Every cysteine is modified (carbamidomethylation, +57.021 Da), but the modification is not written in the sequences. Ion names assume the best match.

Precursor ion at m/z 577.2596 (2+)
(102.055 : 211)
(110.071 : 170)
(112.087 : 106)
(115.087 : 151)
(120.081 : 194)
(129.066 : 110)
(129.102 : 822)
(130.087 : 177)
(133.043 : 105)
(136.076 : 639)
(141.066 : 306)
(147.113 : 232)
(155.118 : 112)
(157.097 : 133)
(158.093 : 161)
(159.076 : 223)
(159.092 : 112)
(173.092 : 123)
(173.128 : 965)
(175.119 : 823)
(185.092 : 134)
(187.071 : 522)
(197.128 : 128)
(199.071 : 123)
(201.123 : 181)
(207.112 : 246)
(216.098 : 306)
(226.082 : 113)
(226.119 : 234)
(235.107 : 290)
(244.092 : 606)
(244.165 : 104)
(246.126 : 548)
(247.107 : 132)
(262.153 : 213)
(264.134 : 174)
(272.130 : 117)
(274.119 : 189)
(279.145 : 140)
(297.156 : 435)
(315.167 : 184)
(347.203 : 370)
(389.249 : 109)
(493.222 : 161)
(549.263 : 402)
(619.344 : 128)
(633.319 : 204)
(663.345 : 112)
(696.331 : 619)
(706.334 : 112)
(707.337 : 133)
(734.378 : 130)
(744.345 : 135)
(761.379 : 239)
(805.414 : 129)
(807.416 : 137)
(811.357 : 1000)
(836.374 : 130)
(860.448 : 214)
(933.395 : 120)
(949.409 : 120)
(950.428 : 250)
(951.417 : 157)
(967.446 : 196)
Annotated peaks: 175.119 y1 +R; 347.203 y3 +TA; 549.263 y5 +SN[+0.9840]; 696.331 y6 +F; 811.357 y7 +D; 967.446 y9 +GV; 187.071 b2 +AD; 244.092 b3 +G; 158.093 y1-17; 950.428 y9-17; 226.082 b3-18; 159.076 a2; 216.098 a3; 112.087 R-17 immonium; 120.081 F immonium
Match: ADGVDFSN[+0.9840]TAR, probability 98%
Modified residues: deamidation on N8
Chemical formula: C47H72N14O20
Bonds covered: 7 of 10
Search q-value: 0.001
Protein: formate--tetrahydrofolate ligase (FTHFS, B7G9X0)
Residues: 568-578
Organism: Phaeodactylum tricornutum
Residues whose order the peaks leave open: A1-D2, S7-N8, T9-A10

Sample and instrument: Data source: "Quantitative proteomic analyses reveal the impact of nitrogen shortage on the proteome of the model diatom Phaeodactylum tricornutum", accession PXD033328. Sampled organism(s): Phaeodactylum tricornutum. 20 µg protein stacked in NuPAGE gel, in-gel trypsin digestion, tip-based strong cation exchange into 4 fractions, C18 desalting; nanoLC (Reprosil C18, 140 min gradient) on Q Exactive HF, data-dependent MS/MS. The sample: strain: Pt1 CCMP2561; material: cells; time: 7 days. The protease used was trypsin. The instrument was Q Exactive HF, and the fragmentation method was HCD.